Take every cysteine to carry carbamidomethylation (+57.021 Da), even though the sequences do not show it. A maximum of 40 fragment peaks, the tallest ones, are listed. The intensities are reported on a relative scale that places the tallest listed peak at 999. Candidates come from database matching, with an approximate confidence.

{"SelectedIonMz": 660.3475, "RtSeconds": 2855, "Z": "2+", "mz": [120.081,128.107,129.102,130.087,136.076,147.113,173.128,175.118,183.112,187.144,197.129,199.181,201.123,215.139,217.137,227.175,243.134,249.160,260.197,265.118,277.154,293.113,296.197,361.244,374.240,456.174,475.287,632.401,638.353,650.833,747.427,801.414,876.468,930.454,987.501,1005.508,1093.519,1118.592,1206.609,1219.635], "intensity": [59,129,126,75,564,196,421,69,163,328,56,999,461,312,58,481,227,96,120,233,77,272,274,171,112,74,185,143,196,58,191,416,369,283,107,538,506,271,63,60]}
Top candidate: LLYEYYTNLK - 0.99
Mods: none
Formula: C64H94N12O18
Monoisotopic mass: 1318.6809 Da
Precursor error: -0.3 ppm
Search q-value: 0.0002
From protein: CHK kinase-like domain-containing protein (PSYICH_LOCUS396, A0A9P0G7F9)
Organism: Psylliodes chrysocephalus
Neutral mass: 1318.680 Da
Order not fixed by the main ion series: none
Identified fragments: y1 +K (147.113), y2 +L (260.197), y3 +N (374.240), y4 +T (475.287), y5 +Y (638.353), y6 +Y (801.414), y7 +E (930.454), y8 +Y (1093.519), y9 +L (1206.609), b2 +LL (227.175), y1-18 (129.102), y1-17 (130.087), a2 (199.181), internal LY-28 (249.160), internal YT (265.118), internal LY (277.154), internal YE (293.113), internal YEY (456.174), immonium Y (136.076)
Probably mixed in: VTIEEDGTITIK (2+), giving b2 (201.123), y3 (361.244), y6 (632.401), y7 (747.427), y8 (876.468), y9 (1005.508), y10 (1118.592), y11 (1219.635)

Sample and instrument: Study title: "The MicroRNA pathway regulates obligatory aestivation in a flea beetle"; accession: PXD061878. The material is from Psylliodes chrysocephalus. The study asks whether the microRNA pathway regulates obligatory summer dormancy (aestivation) in the cabbage stem flea beetle. Female adults fed dsRNA against Dicer-1 and Drosha, or control dsRNA against GFP, were sampled before aestivation (5 days) and during aestivation (15 days), with controls also at 30 days. Whole-body proteomes were compared by label-free quantification. The sample: material: whole body, adult females (pool of 4). Proteins were subjected to digestion with trypsin. MS2 spectra: HCD, acquired on Q Exactive.